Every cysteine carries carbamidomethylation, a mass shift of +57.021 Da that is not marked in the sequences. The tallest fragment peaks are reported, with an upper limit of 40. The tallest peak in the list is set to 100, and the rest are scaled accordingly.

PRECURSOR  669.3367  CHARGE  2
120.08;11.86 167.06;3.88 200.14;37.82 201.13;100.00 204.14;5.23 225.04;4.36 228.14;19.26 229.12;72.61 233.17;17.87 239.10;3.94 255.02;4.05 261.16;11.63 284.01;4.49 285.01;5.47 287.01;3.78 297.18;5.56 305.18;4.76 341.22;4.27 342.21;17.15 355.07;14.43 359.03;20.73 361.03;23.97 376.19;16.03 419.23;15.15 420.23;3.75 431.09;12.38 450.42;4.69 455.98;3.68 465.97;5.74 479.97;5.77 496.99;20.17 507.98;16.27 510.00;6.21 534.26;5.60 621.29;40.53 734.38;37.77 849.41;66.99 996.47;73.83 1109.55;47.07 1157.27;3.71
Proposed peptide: N[Deamidated]ILFDLSDNTGK, 99%
Mods: deamidation on N1; Source protein: Interferon-inducible protein AIM2 (AIM2, O14862); Position in protein: 279-290; Organism: Homo sapiens
Identified fragments: 201.13: a_2; 996.47: y_9; 229.12: b_2; 849.41: y_8; 1109.55: y_10; 621.29: y_6; 734.38: y_7; 233.17: internal LF-CO; 342.21: b_3; 376.19: internal LFD; 419.23: y_4; 120.08: imm. F; 261.16: internal LF; 534.26: y_5; 204.14: y_2; 305.18: y_3

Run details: The material is from Homo sapiens. Proteolysis: trypsin. Fragmented by HCD.